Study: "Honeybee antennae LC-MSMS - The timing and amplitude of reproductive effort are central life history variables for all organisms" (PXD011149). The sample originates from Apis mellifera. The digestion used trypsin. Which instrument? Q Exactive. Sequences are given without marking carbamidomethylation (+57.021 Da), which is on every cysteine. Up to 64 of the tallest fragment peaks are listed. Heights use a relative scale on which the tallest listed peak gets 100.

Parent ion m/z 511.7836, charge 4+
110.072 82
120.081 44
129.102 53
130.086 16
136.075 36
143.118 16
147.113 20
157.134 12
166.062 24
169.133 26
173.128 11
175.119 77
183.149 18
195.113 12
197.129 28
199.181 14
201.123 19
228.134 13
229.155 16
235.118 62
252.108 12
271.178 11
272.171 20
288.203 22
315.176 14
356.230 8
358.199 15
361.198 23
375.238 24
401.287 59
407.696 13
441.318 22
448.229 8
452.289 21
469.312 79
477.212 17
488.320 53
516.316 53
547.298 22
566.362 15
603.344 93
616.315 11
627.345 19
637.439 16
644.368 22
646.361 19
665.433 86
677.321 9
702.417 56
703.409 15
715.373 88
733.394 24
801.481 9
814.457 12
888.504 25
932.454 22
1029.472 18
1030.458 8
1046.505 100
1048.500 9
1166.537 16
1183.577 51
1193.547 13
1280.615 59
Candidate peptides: {"KINLPVVPHNQCQDLLR": "99%"}
Formula: C89H150N28O25S | Precursor error: +0.3 ppm | Matched intensity: 47% | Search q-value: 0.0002 | Protein's organism: Apis mellifera
Annotated peaks: {"Imm-H": 110.07, "y1": 175.12, "internal IN": 228.13, "internal PH": 235.12, "internal HN": 252.11, "y2-NH3": 271.18, "y2": 288.20, "b3": 356.23, "y3": 401.29, "a4": 441.32, "internal VPHN": 448.23, "b4-NH3": 452.29, "b4": 469.31, "y4": 516.32, "b5": 566.36, "y5-NH3": 627.35, "a6": 637.44, "y5": 644.37, "b6": 665.43, "y7": 932.45, "y8-NH3": 1029.47, "y8": 1046.51, "y9-NH3": 1166.54, "y10": 1280.62}
Apparently also in the isolation window: VPVHNVSVVDLTVR, charge 3, m/z 511.96; its peaks: b2 197.13, y4 488.32, b5 547.30, y5 603.34, y6 702.42, b7 733.39, y7 801.48